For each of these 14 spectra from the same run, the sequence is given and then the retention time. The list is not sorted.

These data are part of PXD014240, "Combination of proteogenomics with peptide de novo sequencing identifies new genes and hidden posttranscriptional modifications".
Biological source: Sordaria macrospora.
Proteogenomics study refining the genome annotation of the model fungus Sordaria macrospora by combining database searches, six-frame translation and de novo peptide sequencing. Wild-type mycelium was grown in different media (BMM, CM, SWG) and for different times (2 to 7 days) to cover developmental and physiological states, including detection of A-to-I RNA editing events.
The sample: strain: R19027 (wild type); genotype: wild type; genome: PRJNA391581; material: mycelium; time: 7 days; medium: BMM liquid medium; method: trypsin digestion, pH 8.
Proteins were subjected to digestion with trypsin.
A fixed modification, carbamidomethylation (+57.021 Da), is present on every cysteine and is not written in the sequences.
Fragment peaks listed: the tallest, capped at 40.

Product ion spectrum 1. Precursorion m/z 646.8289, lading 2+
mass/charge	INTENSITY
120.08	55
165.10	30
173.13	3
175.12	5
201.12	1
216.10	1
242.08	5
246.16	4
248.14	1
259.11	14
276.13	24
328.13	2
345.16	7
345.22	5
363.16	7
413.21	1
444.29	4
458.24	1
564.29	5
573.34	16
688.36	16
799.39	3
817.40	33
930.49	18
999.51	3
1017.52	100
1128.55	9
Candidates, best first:
- FQSIEDEVVAR [99%]
Fragment assignments: y9 at 1017.52 | imm F at 120.08 | y7 at 817.40 | b2 at 276.13 | y8 at 930.49 | y5 at 573.34 | y6 at 688.36 | b2-NH3 at 259.11 | y10-NH3 at 1128.55 | b3-H2O at 345.16 | b3 at 363.16 | y10-H2O^2 at 564.29 | y1 at 175.12 | y3 at 345.22 | y2 at 246.16 | y4 at 444.29 | y7-H2O at 799.39 | internal-SI-CO at 173.13 | y9-H2O at 999.51 | a2 at 248.14 | internal-SI at 201.12 | b4-H2O at 458.24 | internal-QS at 216.10
Recorded at 42.4 min

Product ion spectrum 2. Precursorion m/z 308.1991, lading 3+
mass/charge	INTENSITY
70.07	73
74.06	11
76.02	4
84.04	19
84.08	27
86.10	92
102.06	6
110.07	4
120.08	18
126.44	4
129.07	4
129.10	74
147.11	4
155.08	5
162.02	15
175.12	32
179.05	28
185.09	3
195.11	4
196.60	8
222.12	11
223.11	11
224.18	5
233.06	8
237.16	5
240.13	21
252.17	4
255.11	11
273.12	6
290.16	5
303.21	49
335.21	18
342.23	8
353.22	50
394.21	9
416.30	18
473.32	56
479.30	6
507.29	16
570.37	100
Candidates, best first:
- (pyro)-QKLPGIKR [99%]
Fragment assignments: y5 at 570.37 | imm L/I at 86.10 | imm P at 70.07 | y4 at 473.32 | b3 at 353.22 | y2 at 303.21 | y1 at 175.12 | imm K-NH3 at 84.08 | b2 at 240.13 | a1 at 84.04 | b3-H2O at 335.21 | y3 at 416.30 | b5 at 507.29 | b2-H2O at 222.12 | b2-NH3 at 223.11 | y6^2 at 342.23 | a5 at 479.30 | y4^2 at 237.16 | internal-PG at 155.08
Recorded at 17.0 min

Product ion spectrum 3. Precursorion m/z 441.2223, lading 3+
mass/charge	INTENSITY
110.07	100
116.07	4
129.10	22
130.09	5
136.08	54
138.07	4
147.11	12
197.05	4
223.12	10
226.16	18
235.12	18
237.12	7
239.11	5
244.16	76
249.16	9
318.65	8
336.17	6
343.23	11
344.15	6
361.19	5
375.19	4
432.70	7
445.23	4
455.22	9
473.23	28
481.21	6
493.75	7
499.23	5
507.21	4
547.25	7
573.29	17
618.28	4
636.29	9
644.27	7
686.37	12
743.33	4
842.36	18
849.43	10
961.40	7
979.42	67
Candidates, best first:
- HPTHYIDDVPK [99%]
Fragment assignments: imm H at 110.07 | y2 at 244.16 | b8 at 979.42 | imm Y at 136.08 | b4 at 473.23 | y1-H2O at 129.10 | y2-H2O at 226.16 | b2 at 235.12 | y5 at 573.29 | y1 at 147.11 | y6 at 686.37 | y3 at 343.23 | b5 at 636.29 | b4-H2O at 455.22 | b5^2 at 318.65 | y8^2 at 493.75 | b7^2 at 432.70 | b4^2 at 237.12 | internal-IDD at 344.15 | b8-H2O^2 at 481.21 | b3 at 336.17 | y1-NH3 at 130.09 | internal-PTHY at 499.23 | internal-TH at 239.11 | b5-H2O at 618.28 | a4 at 445.23 | b6^2 at 375.19 | internal-YIDD at 507.21
Recorded at 13.2 min

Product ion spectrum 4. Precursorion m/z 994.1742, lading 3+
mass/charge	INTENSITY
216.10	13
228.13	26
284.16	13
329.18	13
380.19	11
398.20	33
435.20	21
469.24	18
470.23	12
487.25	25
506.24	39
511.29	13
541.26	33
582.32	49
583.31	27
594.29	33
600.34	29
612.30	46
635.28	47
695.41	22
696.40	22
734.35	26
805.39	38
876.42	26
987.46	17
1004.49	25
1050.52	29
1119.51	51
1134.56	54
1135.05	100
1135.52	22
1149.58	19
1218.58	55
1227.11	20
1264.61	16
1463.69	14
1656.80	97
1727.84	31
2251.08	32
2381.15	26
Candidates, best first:
- INTSIAIPEEGKAPNNIVDQAAVEACQK [95%]
Fragment assignments: y15 at 1656.80 | y11 at 1218.58 | y21^2 at 1134.56 | y10 at 1119.51 | b6-H2O at 582.32 | y5 at 635.28 | internal-PEEGKA at 612.30 | y4 at 506.24 | y7 at 805.39 | internal-PEEGK at 541.26 | b4-H2O at 398.20 | y21-NH3 at 2251.08 | y16 at 1727.84 | b6 at 600.34 | b6-NH3 at 583.31 | y22 at 2381.15 | y8 at 876.42 | y6 at 734.35 | b2 at 228.13 | y9 at 1004.49 | b7-H2O at 695.41 | b7-NH3 at 696.40 | y3 at 435.20 | y9-NH3 at 987.46 | internal-NT at 216.10 | b3 at 329.18 | b5-H2O at 511.29
Recorded at 58.7 min

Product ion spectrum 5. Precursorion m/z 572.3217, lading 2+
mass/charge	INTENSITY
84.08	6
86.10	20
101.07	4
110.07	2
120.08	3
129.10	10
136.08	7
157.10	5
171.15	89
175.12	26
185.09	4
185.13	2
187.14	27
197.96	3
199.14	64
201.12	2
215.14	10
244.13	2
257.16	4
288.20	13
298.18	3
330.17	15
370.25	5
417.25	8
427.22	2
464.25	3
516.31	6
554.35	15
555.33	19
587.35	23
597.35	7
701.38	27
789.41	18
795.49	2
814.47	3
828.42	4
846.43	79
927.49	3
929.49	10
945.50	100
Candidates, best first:
- VVVGSDAVELR [99%]
Fragment assignments: y9 at 945.50 | a2 at 171.15 | y8 at 846.43 | b2 at 199.14 | y1 at 175.12 | y5 at 587.35 | imm L/I at 86.10 | y7 at 789.41 | y2 at 288.20 | internal-VG-CO at 129.10 | y3 at 417.25 | y4 at 516.31 | internal-VG at 157.10 | y8-H2O at 828.42 | y9-H2O^2 at 464.25 | y9-H2O at 927.49 | internal-VGS at 244.13
Probably mixed in: TIDIPTEVQK [z=2] - b2 at 215.14 | b3 at 330.17 | y6 at 701.38 | y7 at 814.47 | y8 at 929.49
Recorded at 39.2 min

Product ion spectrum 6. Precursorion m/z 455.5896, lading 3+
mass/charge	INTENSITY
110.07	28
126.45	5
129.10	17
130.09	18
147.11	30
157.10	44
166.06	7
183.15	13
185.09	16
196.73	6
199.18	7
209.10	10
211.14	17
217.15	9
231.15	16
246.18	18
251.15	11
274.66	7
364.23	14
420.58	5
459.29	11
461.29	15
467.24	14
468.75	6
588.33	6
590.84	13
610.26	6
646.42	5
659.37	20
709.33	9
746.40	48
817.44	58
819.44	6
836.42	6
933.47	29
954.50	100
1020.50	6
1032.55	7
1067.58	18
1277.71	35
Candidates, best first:
- SPLIHASAENVVK [99%]
Fragment assignments: y9 at 954.50 | y8 at 817.44 | y7 at 746.40 | a2 at 157.10 | y12 at 1277.71 | y1 at 147.11 | imm H at 110.07 | y6 at 659.37 | y2 at 246.18 | y1-NH3 at 130.09 | y10 at 1067.58 | y1-H2O at 129.10 | internal-PL at 211.14 | b2 at 185.09 | internal-PLIH at 461.29 | internal-LIH at 364.23 | y11^2 at 590.84 | internal-PL-CO at 183.15 | internal-IH at 251.15 | y4 at 459.29 | internal-HA at 209.10 | b5^2 at 274.66 | b10 at 1020.50 | y5 at 588.33 | y9-H2O^2 at 468.75
Recorded at 25.0 min

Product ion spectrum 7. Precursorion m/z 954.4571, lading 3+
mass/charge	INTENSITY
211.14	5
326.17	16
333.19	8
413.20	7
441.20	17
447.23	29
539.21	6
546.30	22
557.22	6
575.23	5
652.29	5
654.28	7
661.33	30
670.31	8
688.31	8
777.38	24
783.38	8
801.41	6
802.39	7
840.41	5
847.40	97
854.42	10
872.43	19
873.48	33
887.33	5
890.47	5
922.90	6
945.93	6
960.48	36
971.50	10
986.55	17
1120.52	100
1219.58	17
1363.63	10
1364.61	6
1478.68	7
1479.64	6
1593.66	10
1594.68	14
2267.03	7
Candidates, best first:
- SAADETLLAVSPLDDGSVCIWDVNGTR [99%]
Fragment assignments: y9 at 1120.52 | y7 at 847.40 | y8 at 960.48 | y6 at 661.33 | y4 at 447.23 | y5 at 546.30 | b9 at 872.43 | internal-PLDD at 441.20 | y10 at 1219.58 | internal-PLD at 326.17 | y12 at 1363.63 | b10 at 971.50 | b9-H2O at 854.42 | y3 at 333.19 | b7-H2O at 670.31 | b8-H2O at 783.38 | b7 at 688.31 | y13 at 1478.68 | internal-SPLD at 413.20 | b8 at 801.41 | y17^2 at 945.93 | b6-H2O at 557.22 | b6 at 575.23 | internal-PL at 211.14
Recorded at 97.5 min

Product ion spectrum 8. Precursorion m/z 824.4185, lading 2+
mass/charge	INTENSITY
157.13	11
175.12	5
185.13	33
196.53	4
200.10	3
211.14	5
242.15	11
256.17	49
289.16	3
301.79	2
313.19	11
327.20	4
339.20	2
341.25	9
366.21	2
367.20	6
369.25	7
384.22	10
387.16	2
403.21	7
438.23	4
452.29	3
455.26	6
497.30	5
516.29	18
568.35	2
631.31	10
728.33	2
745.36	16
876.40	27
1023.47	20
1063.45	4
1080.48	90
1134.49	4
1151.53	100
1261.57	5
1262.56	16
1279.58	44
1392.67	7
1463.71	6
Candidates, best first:
- IAALQAGFMNDLNNR [99%]
Fragment assignments: y10 at 1151.53 | y9 at 1080.48 | b3 at 256.17 | y11 at 1279.58 | b2 at 185.13 | y7 at 876.40 | y8 at 1023.47 | y4 at 516.29 | y11-NH3 at 1262.56 | y6 at 745.36 | a2 at 157.13 | internal-ALQ at 313.19 | internal-LQ at 242.15 | internal-AALQ at 384.22 | a4 at 341.25 | y12 at 1392.67 | b4 at 369.25 | y3 at 403.21 | y13 at 1463.71 | y11-H2O at 1261.57 | y1 at 175.12 | b5 at 497.30 | y9-NH3 at 1063.45 | y2 at 289.16 | internal-QA at 200.10 | y6-NH3 at 728.33 | b6 at 568.35
Recorded at 61.8 min

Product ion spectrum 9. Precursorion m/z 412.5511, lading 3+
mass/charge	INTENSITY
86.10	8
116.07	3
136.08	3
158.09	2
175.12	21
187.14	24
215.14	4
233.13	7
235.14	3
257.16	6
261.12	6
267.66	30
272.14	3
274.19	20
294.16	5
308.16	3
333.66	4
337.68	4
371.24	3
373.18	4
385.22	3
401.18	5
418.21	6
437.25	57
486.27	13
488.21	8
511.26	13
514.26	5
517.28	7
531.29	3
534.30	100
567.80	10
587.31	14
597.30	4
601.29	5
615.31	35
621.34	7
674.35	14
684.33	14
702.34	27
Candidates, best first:
- TLRDESPYVR [99%]
Fragment assignments: y4 at 534.30 | y3 at 437.25 | b5 at 615.31 | y4^2 at 267.66 | b6 at 702.34 | a2 at 187.14 | y1 at 175.12 | y2 at 274.19 | a6 at 674.35 | b6-H2O at 684.33 | a5 at 587.31 | y8^2 at 511.26 | b4 at 486.27 | y9^2 at 567.80 | internal-RDES at 488.21 | imm L/I at 86.10 | internal-PY-CO at 233.13 | y5 at 621.34 | y4-NH3 at 517.28 | internal-PY at 261.12 | y2-NH3 at 257.16 | internal-RDE at 401.18 | internal-LRDE at 514.26 | b2 at 215.14 | b5-H2O at 597.30 | internal-RD at 272.14 | b5^2 at 308.16 | imm Y at 136.08 | internal-LRD at 385.22 | b3 at 371.24 | y1-NH3 at 158.09
Recorded at 14.5 min

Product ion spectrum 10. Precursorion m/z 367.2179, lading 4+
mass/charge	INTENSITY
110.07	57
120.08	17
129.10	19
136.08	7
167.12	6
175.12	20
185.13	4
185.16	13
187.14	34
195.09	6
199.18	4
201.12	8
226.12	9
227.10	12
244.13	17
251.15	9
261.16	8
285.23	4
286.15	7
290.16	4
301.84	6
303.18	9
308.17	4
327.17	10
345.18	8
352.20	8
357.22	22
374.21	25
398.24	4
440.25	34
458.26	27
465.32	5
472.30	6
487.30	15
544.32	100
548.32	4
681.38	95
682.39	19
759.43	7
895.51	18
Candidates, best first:
- KDITLTLHGLAQR [99%]
Fragment assignments: y5 at 544.32 | y6 at 681.38 | b4-H2O at 440.25 | b4 at 458.26 | y3 at 374.21 | b3 at 357.22 | y1 at 175.12 | y8 at 895.51 | b2 at 244.13 | y4 at 487.30 | b2-NH3 at 227.10 | internal-LH at 251.15 | y2 at 303.18 | b2-H2O at 226.12 | internal-TLH at 352.20 | y2-NH3 at 286.15 | internal-HG at 195.09 | internal-LHG at 308.17 | internal-LA at 185.13
Recorded at 35.8 min

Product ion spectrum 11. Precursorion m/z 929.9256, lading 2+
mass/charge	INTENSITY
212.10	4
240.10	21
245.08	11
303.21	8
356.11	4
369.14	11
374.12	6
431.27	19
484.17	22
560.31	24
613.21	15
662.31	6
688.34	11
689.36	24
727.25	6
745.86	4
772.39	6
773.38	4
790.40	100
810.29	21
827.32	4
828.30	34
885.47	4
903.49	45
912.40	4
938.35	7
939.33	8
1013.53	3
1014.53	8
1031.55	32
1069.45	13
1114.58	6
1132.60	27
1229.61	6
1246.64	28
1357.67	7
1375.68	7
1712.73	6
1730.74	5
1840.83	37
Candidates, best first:
- (pyro)-QQEDENTQITEEQRK [99%]
Fragment assignments: y6 at 790.40 | y7 at 903.49 | b7 at 828.30 | y8 at 1031.55 | y10 at 1246.64 | y9 at 1132.60 | y4 at 560.31 | y5 at 689.36 | b4 at 484.17 | b2 at 240.10 | b7-H2O at 810.29 | y3 at 431.27 | b5 at 613.21 | b9 at 1069.45 | y11^2 at 688.34 | internal-ED at 245.08 | b3 at 369.14 | y2 at 303.21 | y8-NH3 at 1014.53 | b8-NH3 at 939.33 | b8-H2O at 938.35 | y11-H2O at 1357.67 | y11 at 1375.68 | internal-EDE at 374.12 | b14 at 1712.73 | b6 at 727.25 | y10-NH3 at 1229.61 | y6-H2O at 772.39 | y9-H2O at 1114.58 | a2 at 212.10 | internal-EDE-H2O at 356.11 | y6-NH3 at 773.38 | y7-H2O at 885.47 | y12^2 at 745.86 | y8-H2O at 1013.53
Recorded at 16.8 min

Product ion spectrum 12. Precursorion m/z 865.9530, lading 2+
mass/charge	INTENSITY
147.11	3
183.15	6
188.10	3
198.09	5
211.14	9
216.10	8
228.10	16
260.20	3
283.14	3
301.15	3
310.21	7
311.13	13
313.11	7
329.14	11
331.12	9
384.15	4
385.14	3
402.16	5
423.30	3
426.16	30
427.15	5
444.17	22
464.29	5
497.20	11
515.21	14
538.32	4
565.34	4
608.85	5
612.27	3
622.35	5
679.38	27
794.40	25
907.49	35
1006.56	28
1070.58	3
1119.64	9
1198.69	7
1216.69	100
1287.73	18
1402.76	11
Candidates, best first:
- (ac)-ANTDAPIVLDGGTGFLK [99%]
Fragment assignments: y12 at 1216.69 | y9 at 907.49 | b4-H2O at 426.16 | y10 at 1006.56 | y7 at 679.38 | y8 at 794.40 | b4 at 444.17 | y13 at 1287.73 | b2 at 228.10 | b5 at 515.21 | b3-H2O at 311.13 | b3 at 329.14 | y14 at 1402.76 | b5-H2O at 497.20 | y11 at 1119.64 | internal-NTD at 331.12 | internal-PI at 211.14 | internal-NT at 216.10 | y12-H2O at 1198.69 | internal-NTD-H2O at 313.11 | internal-PIV at 310.21 | internal-PI-CO at 183.15 | y4 at 464.29 | internal-NT-H2O at 198.09 | y12^2 at 608.85 | internal-NTDA at 402.16 | b4-NH3 at 427.15 | y6 at 622.35 | y5 at 565.34 | internal-PIVLD at 538.32 | b6 at 612.27 | a3 at 301.15 | y2 at 260.20 | internal-PIVL at 423.30 | internal-NT-CO at 188.10 | y1 at 147.11
Recorded at 90.4 min

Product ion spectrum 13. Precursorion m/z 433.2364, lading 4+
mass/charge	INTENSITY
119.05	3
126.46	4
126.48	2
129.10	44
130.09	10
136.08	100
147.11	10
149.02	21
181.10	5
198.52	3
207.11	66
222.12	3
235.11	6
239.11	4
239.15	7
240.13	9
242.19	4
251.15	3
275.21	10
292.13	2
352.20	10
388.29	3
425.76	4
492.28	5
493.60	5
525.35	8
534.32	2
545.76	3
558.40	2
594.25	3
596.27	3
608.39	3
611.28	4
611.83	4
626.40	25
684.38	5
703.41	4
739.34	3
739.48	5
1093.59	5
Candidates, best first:
- AYQKQQDEITHIKK [99%]
Fragment assignments: imm Y at 136.08 | a2 at 207.11 | y1-H2O at 129.10 | y5 at 626.40 | y1 at 147.11 | internal-ITH at 352.20 | y1-NH3 at 130.09 | y2 at 275.21 | y4 at 525.35 | b2 at 235.11 | y11^2 at 684.38 | y6 at 739.48 | y8^2 at 492.28 | y9-H2O at 1093.59 | y7-H2O^2 at 425.76 | internal-TH at 239.11 | internal-IK at 242.19 | y10-NH3^2 at 611.83 | y3 at 388.29 | internal-HI at 251.15 | y5-H2O at 608.39 | internal-YQ at 292.13
Recorded at 6.1 min

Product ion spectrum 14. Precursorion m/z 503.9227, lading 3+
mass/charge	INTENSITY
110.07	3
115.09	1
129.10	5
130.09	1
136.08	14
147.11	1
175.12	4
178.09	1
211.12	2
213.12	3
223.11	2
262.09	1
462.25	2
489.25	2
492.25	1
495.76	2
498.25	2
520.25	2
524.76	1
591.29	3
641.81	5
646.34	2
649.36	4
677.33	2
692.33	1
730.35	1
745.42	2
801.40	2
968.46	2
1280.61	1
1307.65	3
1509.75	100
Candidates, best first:
- ARYEATAREWTR [99%]
Fragment assignments: prec at 1509.75 | imm Y at 136.08 | y10^2 at 641.81 | y1 at 175.12 | b5 at 591.29 | b2-NH3 at 211.12 | y8^2 at 495.76 | b4 at 520.25 | prec-NH3^3 at 498.25 | y3 at 462.25 | y6-NH3 at 801.40 | y5-NH3 at 730.35 | b9^2 at 524.76 | b6 at 692.33
Recorded at 11.9 min